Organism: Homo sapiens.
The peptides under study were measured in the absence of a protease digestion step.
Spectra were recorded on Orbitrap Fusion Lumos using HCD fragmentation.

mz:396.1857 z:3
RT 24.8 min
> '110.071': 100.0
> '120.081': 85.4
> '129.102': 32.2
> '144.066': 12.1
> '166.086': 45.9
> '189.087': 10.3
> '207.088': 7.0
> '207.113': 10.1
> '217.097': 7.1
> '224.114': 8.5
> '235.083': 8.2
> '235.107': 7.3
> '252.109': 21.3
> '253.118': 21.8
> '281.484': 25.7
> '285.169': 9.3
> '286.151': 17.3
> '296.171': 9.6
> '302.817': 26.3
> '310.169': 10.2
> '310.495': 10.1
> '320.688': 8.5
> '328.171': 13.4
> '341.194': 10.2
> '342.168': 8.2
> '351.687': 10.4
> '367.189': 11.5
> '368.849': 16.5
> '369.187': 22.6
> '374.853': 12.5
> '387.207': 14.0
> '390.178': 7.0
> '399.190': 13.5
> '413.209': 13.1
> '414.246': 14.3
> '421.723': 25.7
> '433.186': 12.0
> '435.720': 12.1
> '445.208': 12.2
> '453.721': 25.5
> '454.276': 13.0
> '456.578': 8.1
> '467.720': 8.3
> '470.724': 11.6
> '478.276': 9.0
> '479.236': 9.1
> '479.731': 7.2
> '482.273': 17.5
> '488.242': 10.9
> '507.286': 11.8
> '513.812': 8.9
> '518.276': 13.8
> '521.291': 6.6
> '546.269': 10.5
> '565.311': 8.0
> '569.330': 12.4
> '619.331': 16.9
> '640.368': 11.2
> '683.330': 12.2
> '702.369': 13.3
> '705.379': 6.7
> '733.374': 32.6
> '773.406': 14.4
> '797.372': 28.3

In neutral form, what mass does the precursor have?
In daltons, 1185.535, from (m/z − 1.00728) × 3.

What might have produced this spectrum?
REM(+15.99)LHNHSF (confidence 99%)

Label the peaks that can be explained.
y1 = 166.09 | y2 = 253.12 | y3 = 390.18 | b2 = 286.15 | b3 = 433.19 | b3 2+ = 217.10 | b4 = 546.27 | b5 = 683.33 | b5 2+ = 342.17 | b6 = 797.37 | b6 2+ = 399.19 | b7 2+ = 467.72 | y2-H2O = 235.11 | b3-CH4SO = 369.19 | b4-CH4SO = 482.27 | b5-CH4SO = 619.33 | b6-CH4SO = 733.37 | a4 = 518.28 | precursor-CH4SO 3+ = 374.85 | immonium H = 110.07 | immonium F = 120.08